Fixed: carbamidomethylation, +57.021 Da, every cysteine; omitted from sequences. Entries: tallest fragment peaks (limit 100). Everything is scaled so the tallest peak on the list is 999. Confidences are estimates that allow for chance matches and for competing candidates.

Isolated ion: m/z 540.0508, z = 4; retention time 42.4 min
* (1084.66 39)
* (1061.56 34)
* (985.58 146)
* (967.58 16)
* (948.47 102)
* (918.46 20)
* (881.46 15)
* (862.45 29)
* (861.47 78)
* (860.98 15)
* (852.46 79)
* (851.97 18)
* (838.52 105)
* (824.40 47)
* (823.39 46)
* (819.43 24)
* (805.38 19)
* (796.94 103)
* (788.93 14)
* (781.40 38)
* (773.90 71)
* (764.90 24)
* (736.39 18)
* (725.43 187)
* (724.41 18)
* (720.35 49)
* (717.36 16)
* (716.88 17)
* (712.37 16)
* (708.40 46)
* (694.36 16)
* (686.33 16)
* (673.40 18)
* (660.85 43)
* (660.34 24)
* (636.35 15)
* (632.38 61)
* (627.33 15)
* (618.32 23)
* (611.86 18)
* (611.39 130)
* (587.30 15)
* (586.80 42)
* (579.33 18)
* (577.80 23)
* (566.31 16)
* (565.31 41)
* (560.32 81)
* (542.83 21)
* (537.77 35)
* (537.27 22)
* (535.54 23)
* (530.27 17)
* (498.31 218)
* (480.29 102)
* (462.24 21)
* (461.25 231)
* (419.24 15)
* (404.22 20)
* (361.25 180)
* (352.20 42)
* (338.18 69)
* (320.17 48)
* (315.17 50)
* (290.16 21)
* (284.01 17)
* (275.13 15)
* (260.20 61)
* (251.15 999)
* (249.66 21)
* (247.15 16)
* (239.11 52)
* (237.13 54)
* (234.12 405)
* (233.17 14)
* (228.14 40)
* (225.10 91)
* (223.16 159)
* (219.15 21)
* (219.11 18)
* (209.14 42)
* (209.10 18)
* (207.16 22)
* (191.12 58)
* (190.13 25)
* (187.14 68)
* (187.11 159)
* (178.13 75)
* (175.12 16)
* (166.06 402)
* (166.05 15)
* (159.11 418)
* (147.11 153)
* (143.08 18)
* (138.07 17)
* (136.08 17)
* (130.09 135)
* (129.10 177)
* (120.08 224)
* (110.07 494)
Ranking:
- IHSVQFSHHVFLNLHTLK (confidence 0.99)
Molecular formula: C101H153N29O24
Precursor error: +4.5 ppm
Matched intensity: 69%
Source protein: Ubiquitin carboxyl-terminal hydrolase 39 (USP39, Q53GS9)
Residues: 154-171
Protein's organism: Homo sapiens
Order taken from the database: I1-H2, S7-H9
Peak annotations: [(110.07, "Imm-H"), (120.08, "Imm-F"), (129.10, "y1-H2O"), (130.09, "y1-NH3"), (147.11, "y1"), (159.11, "int SV-CO"), (187.11, "int SV"), (209.14, "int HV-CO"), (219.15, "int VF-CO"), (223.16, "a2"), (225.10, "int HS"), (228.14, "int VQ"), (237.13, "int HV"), (239.11, "int HT"), (247.15, "int VF"), (249.66, "y4 2+"), (251.15, "b2"), (260.20, "y2"), (275.13, "int HH"), (315.17, "int SVQ"), (320.17, "b3-H2O"), (338.18, "b3"), (352.20, "int LHT"), (361.25, "y3"), (419.24, "b4-H2O"), (480.29, "y4-H2O"), (498.31, "y4"), (535.54, "precursor-H2O 4+"), (537.27, "b9 2+"), (542.83, "y9 2+"), (565.31, "b5"), (577.80, "b10-H2O 2+"), (586.80, "b10 2+"), (611.39, "y5"), (636.35, "y16 3+"), (660.34, "b11 2+"), (694.36, "b6-H2O"), (708.40, "y6-NH3"), (712.37, "b6"), (716.88, "b12 2+"), (725.43, "y6"), (764.90, "b13-H2O 2+"), (773.90, "b13 2+"), (781.40, "b7-H2O"), (796.94, "y13 2+"), (838.52, "y7"), (851.97, "y14-H2O 2+"), (852.46, "y14-NH3 2+"), (860.98, "y14 2+"), (918.46, "b8-H2O"), (967.58, "y8-H2O"), (985.58, "y8"), (1084.66, "y9")]

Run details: Sample organism: Homo sapiens. Fragmentation was carried out by HCD.